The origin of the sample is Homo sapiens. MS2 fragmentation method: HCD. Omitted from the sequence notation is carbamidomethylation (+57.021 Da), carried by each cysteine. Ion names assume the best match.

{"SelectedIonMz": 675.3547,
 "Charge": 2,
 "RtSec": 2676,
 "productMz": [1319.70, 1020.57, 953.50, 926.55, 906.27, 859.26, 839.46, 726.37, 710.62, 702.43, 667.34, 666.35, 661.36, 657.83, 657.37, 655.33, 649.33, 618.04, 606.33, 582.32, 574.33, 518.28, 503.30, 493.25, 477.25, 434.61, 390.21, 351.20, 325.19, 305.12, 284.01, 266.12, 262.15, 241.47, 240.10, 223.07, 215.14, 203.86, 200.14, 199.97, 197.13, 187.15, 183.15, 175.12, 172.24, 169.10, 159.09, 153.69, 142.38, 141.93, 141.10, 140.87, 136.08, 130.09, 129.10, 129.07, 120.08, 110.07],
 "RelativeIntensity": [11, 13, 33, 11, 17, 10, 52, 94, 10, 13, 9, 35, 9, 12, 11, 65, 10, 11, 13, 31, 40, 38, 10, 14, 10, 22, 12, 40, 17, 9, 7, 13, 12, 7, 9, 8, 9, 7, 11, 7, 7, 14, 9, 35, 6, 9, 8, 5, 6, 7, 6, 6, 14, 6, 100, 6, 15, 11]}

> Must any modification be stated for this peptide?
Negative.

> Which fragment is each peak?
175.12 (y1 +R) | 262.15 (y2 +S) | 390.21 (y3 +Q) | 518.28 (y4 +Q) | 655.33 (y5 +H) | 726.37 (y6 +A) | 839.46 (y7 +L) | 953.50 (y8 +N) | 477.25 (y8²⁺) | 582.32 (y10²⁺ +PL) | 266.12 (b3-H2O) | 493.25 (b5-H2O) | 606.33 (b6-H2O) | 666.35 (p-H2O²⁺) | 325.19 (int PLN) | 110.07 (imm. H)

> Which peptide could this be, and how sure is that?
EGPLNLAHQQSR (confidence 0.99)

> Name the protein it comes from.
Nuclear receptor-binding factor 2 (NRBF2, Q96F24), residues 5 to 16.

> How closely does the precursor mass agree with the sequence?
Calc. m/z 675.3497, error +7.5 ppm.

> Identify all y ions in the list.
y1, y2, y3, y4, y5, y6, y7, y8 and y10.

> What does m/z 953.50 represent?
The ion y8 accounts for m/z 953.50: the last 8 residues (NLAHQQSR), charge 1+.